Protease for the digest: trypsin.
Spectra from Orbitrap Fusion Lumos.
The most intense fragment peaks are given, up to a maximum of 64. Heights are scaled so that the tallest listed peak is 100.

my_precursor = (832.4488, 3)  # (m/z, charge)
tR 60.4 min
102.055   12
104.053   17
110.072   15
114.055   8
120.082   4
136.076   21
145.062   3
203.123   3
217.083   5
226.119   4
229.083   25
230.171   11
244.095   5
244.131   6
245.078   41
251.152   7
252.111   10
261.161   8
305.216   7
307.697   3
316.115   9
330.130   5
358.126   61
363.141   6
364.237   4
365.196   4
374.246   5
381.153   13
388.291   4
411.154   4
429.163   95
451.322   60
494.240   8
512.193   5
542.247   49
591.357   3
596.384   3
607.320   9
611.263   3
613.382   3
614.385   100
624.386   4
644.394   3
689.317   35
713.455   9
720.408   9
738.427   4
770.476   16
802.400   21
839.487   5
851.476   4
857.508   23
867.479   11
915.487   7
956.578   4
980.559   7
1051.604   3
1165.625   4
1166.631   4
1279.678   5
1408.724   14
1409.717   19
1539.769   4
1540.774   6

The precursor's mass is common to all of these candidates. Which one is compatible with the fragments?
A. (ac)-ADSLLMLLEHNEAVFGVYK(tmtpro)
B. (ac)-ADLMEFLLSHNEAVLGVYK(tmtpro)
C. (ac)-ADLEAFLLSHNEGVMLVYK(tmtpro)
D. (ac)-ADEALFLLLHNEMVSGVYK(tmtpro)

Chosen: D ((ac)-ADEALFLLLHNEMVSGVYK(tmtpro)). Matches (b and y ions) = 8 for A, 7 for B, 10 for C and 19 for D.

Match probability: 99%
Assigned peaks: y1 at 451.32; y2 at 614.39; y2^2 at 307.70; y3 at 713.46; y4 at 770.48; y5 at 857.51; y6 at 956.58; b1 at 114.06; b2 at 229.08; b3 at 358.13; b4 at 429.16; b5 at 542.25; b6 at 689.32; b7 at 802.40; b8 at 915.49; b10 at 1165.63; b11 at 1279.68; b12 at 1408.72; b13 at 1539.77; b4-H2O at 411.15; a3 at 330.13; int(SG) at 145.06; int(DE-CO) at 217.08; int(VSG-H2O) at 226.12; int(NE) at 244.10; int(VSG) at 244.13; int(DE) at 245.08; int(LH) at 251.15; int(HN) at 252.11; int(LF) at 261.16; int(DEA) at 316.12; int(HNE-H2O) at 363.14; int(LLH) at 364.24; int(LHN) at 365.20; int(LFL) at 374.25; int(HNE) at 381.15; int(LHNE) at 494.24; int(HNEM) at 512.19; imm E at 102.06; imm M at 104.05; imm H at 110.07; imm F at 120.08; imm Y at 136.08; whole tag at 305.22; b10 13C at 1166.63; b12 13C at 1409.72; b13 13C at 1540.77